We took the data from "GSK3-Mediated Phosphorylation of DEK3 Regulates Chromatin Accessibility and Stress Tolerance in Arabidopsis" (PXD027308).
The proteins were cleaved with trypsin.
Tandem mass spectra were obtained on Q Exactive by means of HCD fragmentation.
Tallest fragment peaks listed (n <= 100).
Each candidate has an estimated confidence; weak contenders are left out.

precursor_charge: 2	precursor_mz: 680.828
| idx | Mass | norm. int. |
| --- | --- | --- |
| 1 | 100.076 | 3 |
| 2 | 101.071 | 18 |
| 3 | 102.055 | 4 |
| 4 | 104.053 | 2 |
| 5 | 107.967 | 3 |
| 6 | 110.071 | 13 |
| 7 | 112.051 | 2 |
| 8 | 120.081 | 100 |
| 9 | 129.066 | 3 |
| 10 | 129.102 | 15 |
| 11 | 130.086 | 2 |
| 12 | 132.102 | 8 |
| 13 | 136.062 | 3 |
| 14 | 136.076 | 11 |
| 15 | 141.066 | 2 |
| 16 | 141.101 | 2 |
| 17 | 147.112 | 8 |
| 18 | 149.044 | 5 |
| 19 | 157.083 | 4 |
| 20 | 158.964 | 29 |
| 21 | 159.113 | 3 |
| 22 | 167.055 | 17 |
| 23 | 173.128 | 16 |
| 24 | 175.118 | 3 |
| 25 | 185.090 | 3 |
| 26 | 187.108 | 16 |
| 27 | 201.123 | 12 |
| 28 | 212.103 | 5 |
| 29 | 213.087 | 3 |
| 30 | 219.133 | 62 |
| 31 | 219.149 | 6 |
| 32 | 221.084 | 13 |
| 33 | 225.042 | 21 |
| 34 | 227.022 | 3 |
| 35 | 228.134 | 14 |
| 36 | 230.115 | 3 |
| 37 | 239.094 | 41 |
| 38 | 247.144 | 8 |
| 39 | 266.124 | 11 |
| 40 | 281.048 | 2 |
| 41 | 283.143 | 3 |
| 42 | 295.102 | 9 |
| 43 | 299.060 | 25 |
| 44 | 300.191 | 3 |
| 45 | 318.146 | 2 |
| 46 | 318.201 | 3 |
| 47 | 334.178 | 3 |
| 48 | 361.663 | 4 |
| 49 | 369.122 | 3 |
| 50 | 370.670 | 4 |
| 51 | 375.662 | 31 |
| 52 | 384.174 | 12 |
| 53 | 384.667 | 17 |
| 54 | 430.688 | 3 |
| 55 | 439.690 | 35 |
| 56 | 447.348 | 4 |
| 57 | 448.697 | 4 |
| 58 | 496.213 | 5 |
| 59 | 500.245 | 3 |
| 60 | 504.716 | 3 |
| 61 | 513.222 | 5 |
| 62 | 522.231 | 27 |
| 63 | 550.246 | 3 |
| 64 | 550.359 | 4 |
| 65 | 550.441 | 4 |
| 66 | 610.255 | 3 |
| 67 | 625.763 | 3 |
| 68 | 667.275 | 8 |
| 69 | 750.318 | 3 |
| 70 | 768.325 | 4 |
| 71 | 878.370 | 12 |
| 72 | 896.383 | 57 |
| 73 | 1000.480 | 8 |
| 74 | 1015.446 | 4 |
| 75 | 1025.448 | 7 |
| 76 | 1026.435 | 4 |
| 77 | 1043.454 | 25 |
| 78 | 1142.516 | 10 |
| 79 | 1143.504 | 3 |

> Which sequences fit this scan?
* HQTEGGGTQFVSL, high, 99%

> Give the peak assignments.
101.071 = immonium Q, 102.055 = immonium E, 110.071 = immonium H, 120.081 = immonium F, 132.102 = y1, 159.113 = internal VS-CO, 187.108 = internal VS, 201.123 = y2-H2O, 212.103 = internal QT-H2O, 219.133 = y2, 219.149 = internal FV-CO, 230.115 = internal QT, 247.144 = internal FV, 266.124 = b2, 300.191 = y3-H2O, 318.201 = y3, 334.178 = internal FVS, 375.662 = b8-H2O^2, 384.667 = b8^2, 439.690 = b9-H2O^2, 448.697 = b9^2, 496.213 = b4, 513.222 = b10-H2O^2, 522.231 = b10^2, 610.255 = b6, 667.275 = b7, 750.318 = b8-H2O, 768.325 = b8, 878.370 = b9-H2O, 896.383 = b9, 1025.448 = b10-H2O, 1026.435 = b10-NH3, 1043.454 = b10, 1142.516 = b11

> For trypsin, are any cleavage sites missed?
No.